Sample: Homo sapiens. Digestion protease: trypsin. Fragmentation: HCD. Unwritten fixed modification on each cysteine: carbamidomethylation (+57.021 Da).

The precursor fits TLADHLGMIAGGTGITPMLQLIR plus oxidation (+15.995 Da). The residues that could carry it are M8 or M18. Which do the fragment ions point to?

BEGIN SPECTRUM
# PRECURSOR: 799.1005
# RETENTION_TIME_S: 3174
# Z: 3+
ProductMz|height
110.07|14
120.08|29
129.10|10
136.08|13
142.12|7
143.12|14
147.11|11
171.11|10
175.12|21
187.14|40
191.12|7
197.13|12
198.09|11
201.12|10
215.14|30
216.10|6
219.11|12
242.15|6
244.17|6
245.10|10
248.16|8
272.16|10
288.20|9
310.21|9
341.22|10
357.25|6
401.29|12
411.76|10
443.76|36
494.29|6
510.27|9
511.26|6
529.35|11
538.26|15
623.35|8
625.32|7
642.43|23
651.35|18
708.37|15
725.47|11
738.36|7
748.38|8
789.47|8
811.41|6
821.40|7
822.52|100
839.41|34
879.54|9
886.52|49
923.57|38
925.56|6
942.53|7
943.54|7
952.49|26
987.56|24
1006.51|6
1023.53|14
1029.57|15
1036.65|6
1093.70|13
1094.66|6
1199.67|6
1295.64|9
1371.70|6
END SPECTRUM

The modification must be on M18, not on M8, to fit y(7)++ at 443.76, b(8) at 839.41 and y(7) at 886.52. The position is M18, as in TLADHLGMIAGGTGITPM[Oxidation]LQLIR.

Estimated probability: 0.99
Annotated peaks: 822.52 y(7)-CH4SO | 886.52 y(7) | 187.14 a(2) | 923.57 y(8)-CH4SO | 443.76 y(7)++ | 839.41 b(8) | 215.14 b(2) | 952.49 b(9) | 987.56 y(8) | 642.43 y(5) | 175.12 y(1) | 651.35 b(6) | 708.37 b(7) | 538.26 b(5) | 110.07 immonium H | 1023.53 b(10) | 143.12 int. LG-CO | 197.13 b(2)-H2O | 401.29 y(3) | 198.09 int. GGT-H2O | 725.47 y(6)-CH4SO | 529.35 y(4) | 245.10 int. PM[Oxidation] | 411.76 y(7)-CH4SO++ | 171.11 int. LG | 272.16 int. TGI | 1295.64 b(14) | 510.27 a(5) | 288.20 y(2) | 789.47 y(6) | 623.35 a(6) | 821.40 b(8)-H2O | 811.41 a(8) | 494.29 y(8)++ | 216.10 int. GGT | 1036.65 y(9)-CH4SO | 242.15 int. LQ